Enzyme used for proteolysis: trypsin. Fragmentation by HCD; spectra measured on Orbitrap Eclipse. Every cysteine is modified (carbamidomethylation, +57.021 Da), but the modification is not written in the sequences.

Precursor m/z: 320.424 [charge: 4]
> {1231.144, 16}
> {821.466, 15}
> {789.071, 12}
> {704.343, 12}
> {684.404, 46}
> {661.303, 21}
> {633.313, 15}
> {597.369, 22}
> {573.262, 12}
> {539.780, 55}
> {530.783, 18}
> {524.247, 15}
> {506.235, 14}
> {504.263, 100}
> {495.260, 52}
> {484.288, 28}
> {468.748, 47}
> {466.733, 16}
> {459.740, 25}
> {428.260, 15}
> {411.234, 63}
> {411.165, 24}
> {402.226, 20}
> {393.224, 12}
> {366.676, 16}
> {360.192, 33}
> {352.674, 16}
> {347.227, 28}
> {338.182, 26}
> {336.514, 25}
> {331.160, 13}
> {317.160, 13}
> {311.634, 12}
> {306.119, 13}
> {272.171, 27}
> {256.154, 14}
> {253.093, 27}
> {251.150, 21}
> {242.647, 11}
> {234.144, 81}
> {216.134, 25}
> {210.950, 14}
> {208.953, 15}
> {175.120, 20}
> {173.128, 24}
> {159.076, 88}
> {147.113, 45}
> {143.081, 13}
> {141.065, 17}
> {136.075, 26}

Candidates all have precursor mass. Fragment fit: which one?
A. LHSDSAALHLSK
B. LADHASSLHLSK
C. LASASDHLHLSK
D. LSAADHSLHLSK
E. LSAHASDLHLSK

Choice D, LSAADHSLHLSK.

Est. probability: 99%
Peak identities: 147.11 is y1 | 234.14 is y2 | 347.23 is y3 | 484.29 is y4 | 242.65 is y4++ | 597.37 is y5 | 684.40 is y6 | 821.47 is y7 | 411.23 is y7++ | 468.75 is y8++ | 504.26 is y9++ | 336.51 is y9+++ | 539.78 is y10++ | 360.19 is y10+++ | 466.73 is b9++ | 216.13 is y2-H2O | 402.23 is y7-H2O++ | 459.74 is y8-H2O++ | 495.26 is y9-H2O++ | 530.78 is y10-H2O++ | 173.13 is a2 | 141.07 is int(SA-H2O) | 143.08 is int(AA) | 159.08 is int(SA) | 251.15 is int(LH) | 253.09 is int(DH) | 338.18 is int(HSL)